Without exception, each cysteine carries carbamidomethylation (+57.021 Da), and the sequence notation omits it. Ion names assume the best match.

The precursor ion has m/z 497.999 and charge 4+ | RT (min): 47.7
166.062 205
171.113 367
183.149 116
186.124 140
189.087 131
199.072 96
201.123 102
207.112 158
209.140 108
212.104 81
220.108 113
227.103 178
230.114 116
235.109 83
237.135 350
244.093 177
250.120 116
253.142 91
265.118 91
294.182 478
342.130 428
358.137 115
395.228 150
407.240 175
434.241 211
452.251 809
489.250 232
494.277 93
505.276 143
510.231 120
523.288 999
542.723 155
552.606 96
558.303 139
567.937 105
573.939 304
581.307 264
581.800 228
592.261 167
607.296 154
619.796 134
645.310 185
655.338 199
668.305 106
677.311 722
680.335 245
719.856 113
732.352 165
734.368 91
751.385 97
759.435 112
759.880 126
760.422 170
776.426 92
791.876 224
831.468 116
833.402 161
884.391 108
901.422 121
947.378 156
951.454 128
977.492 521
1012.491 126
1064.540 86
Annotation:
- 523.29: y5
- 452.25: y4
- 677.31: b13(2+)
- 977.49: y9
- 294.18: y2
- 342.13: int PED
- 171.11: b2
- 237.14: int VH
- 573.94: y16(3+)
- 680.34: b7
- 489.25: y9(2+)
- 791.88: y15(2+)
- 434.24: y4-H2O
- 227.10: int PE
- 407.24: b4
- 395.23: y3
- 505.28: y5-H2O
- 186.12: int GK
- 619.80: b12(2+)
- 759.88: y15-CH4SO(2+)
- 1012.49: b10
- 901.42: y17-NH3(2+)
- 230.11: int AGT
- 884.39: b9
- 209.14: int VH-CO
- 668.31: b13-H2O(2+)
- 494.28: b5
- 734.37: y7-NH3
- 253.14: y5-H2O(2+)
- 212.10: int AGT-H2O
Proposed peptide: AVVHSADM[Oxidation]GKPEDIAGTFK
How sure: 0.99
Explained intensity: 63%
Species: Ramazzottius varieornatus

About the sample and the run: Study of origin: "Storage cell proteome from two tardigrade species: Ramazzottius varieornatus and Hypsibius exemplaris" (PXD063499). The study covers Ramazzottius varieornatus and Hypsibius exemplaris. Conditions of this sample: material: storage cells; treatment: starved 48 h. Protein cleavage by trypsin. Data were collected with HCD fragmentation on Orbitrap Exploris 480.